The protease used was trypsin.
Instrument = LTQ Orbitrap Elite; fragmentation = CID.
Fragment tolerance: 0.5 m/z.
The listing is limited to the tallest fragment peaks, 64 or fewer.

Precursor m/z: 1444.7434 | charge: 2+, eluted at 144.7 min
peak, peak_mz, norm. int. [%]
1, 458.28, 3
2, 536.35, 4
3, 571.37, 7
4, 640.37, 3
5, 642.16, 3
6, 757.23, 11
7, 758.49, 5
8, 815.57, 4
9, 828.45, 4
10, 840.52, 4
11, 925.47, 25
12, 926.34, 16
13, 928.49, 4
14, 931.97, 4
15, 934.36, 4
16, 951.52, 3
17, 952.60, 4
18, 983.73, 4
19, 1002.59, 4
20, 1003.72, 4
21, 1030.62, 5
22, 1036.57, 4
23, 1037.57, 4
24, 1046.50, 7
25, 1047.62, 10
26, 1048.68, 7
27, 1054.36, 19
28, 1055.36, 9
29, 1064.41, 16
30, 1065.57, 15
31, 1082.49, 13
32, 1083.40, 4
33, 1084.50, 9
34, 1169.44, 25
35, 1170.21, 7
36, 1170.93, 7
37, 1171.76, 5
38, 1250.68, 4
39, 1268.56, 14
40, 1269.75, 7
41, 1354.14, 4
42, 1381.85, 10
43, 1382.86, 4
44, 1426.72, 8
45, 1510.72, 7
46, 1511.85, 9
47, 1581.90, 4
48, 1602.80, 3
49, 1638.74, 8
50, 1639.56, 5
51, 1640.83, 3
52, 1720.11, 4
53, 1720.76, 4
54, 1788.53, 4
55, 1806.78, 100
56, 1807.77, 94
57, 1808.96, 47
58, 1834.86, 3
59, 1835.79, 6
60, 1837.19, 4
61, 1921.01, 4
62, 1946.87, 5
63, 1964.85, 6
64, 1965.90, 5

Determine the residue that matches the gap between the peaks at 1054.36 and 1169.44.
Measured gap 115.08 versus residue mass 115.03: a match to aspartate (D).

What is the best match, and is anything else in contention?
NGVTLNDGPTLPAGAELVDEPAWLWPR
Confidence in the match: 99%
Other contenders: none close

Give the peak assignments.
1806.78 y16, 1807.77 y16 iso1, 925.47 y7, 1169.44 y9, 1054.36 y8, 926.34 y7 iso1, 1064.41 b11-H2O, 1268.56 y10, 1082.49 b11, 757.23 y5, 1381.85 y11, 1055.36 y8 iso1, 1638.74 y14, 1269.75 y10 iso1, 1510.72 y12, 1639.56 y14 iso1, 1946.87 b20-NH3, 1382.86 y11 iso1, 1037.57 y8-NH3, 1083.40 b11 iso1, 840.52 a9, 828.45 y6, 1036.57 y8-H2O, 1581.90 y13, 458.28 y3, 1834.86 b19, 1602.80 b17-H2O

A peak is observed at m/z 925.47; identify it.
For m/z 925.47, the assignment is y7: the last 7 residues (PAWLWPR), charge 1+.

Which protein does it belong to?
Ribosomal large subunit pseudouridine synthase E (rluE, Q8X724), residues 127 to 153.

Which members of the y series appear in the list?
y3, y5, y6, y7, y8, y9, y10, y11, y12, y13, y14 and y16.